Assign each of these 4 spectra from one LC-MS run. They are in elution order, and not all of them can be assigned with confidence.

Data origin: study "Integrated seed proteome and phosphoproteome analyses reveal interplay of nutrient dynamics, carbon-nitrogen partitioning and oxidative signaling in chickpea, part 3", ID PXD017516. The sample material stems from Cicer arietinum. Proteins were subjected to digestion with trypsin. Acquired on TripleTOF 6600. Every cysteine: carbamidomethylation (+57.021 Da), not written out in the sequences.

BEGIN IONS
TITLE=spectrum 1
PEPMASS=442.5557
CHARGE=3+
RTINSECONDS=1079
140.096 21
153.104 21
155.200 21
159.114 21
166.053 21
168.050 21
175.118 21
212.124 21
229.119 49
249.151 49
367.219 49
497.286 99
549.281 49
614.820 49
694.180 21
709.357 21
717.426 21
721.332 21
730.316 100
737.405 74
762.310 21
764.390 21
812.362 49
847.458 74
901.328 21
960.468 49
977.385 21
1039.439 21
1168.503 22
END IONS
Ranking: no reliable match
Neutral mass: 1324.645 Da

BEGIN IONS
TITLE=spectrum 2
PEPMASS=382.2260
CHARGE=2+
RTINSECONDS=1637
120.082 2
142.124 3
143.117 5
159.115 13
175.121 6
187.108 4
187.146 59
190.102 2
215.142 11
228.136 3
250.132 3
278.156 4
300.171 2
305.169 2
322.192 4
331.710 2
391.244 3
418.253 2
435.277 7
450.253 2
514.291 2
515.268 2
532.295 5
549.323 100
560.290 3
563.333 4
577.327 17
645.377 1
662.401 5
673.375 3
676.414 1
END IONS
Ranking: none found
Neutral mass: 762.437 Da

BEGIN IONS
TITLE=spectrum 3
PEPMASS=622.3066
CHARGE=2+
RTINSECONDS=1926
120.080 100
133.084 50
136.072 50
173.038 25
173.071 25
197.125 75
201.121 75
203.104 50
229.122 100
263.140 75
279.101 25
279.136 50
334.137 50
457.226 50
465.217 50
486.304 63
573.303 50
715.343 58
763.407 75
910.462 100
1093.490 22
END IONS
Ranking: {"EGFFNYPTIR": "about even"}
Neutral mass: 1242.599 Da
Explained peaks: 120.080 = F immonium, 334.137 = b3, 486.304 = y4, 763.407 = y6, 910.462 = y7

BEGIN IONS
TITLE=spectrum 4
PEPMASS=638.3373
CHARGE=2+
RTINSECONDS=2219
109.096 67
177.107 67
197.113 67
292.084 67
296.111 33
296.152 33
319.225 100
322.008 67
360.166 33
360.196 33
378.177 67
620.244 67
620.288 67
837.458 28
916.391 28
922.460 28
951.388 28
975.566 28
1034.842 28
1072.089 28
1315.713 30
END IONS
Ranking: unknown
Neutral mass: 1274.660 Da